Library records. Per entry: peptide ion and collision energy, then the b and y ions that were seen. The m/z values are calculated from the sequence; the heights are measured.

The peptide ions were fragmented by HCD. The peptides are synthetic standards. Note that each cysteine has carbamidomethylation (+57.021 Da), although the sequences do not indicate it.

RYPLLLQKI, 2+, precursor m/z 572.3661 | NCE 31
[132.102,2] y1
[260.197,39] y2
[320.172,8] b2
[322.200,2] b5++
[378.742,4] b6++
[388.255,4] y3
[501.340,4] y4
[530.309,26] b4
[614.424,2] y5
[643.393,79] b5
[756.477,82] b6
[884.535,100] b7
[1012.630,4] b8

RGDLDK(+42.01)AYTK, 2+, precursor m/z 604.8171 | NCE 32
[147.113,38] y1
[214.130,2] b2
[248.160,55] y2
[329.157,18] b3
[364.190,31] b6++
[399.709,13] b7++
[411.224,22] y3
[442.241,2] b4
[481.241,4] b8++
[482.261,9] y4
[531.764,21] b9++
[557.268,60] b5
[652.366,23] y5
[727.373,39] b6
[798.410,100] b7
[880.477,10] y7
[961.474,63] b8
[1062.521,30] b9

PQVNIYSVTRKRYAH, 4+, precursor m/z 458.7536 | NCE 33
[156.077,63] y1
[226.119,31] b2
[227.114,4] y2
[325.187,16] b3
[373.212,3] y9+++
[390.177,4] y3
[427.567,5] y10+++
[439.230,44] b4
[465.261,2] y11+++
[466.265,6] y7++
[503.276,1] y12+++
[515.799,13] y8++
[536.299,3] y13+++
[552.314,20] b5
[559.315,100] y9++
[640.847,76] y10++
[674.373,3] y5
[697.389,17] y11++
[754.410,20] y12++
[803.944,2] y13++

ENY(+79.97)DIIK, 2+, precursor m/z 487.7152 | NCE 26
[147.113,100] y1
[244.093,4] b2
[260.197,62] y2
[373.281,19] y3
[423.194,10] y6++
[488.308,66] y4
[602.149,5] b4
[715.233,5] b5
[731.338,57] y5
[845.380,16] y6

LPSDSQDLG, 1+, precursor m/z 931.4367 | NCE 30
[189.123,2] y2
[211.144,21] b2
[298.176,10] b3
[304.150,2] y3
[413.203,37] b4
[432.209,5] y4
[500.235,19] b5
[519.241,1] y5
[628.294,23] b6
[721.300,1] y7
[743.321,100] b7
[818.353,46] y8
[856.405,22] b8

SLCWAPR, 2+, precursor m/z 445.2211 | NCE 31
[175.119,7] y1
[201.123,14] b2
[272.172,18] y2
[343.209,35] y3
[345.163,17] y5++
[361.154,7] b3
[529.288,58] y4
[689.319,100] y5

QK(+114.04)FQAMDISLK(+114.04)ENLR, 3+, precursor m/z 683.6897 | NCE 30
[175.119,10] y1
[288.203,6] y2
[371.204,5] b2
[387.217,17] y5++
[402.246,14] y3
[443.759,24] y6++
[482.221,8] b7++
[487.275,27] y7++
[518.272,6] b3
[531.289,49] y4
[543.817,14] y8++
[582.279,2] b9++
[601.330,5] y9++
[646.331,4] b4
[666.851,3] y10++
[702.369,4] y11++
[717.368,6] b5
[766.398,3] y12++
[773.426,69] y5
[839.933,4] y13++
[848.408,6] b6
[886.510,38] y6
[963.435,18] b7
[973.543,100] y7
[1076.519,4] b8
[1086.627,9] y8
[1163.551,2] b9
[1201.654,19] y9
[1332.694,3] y10
[1403.731,2] y11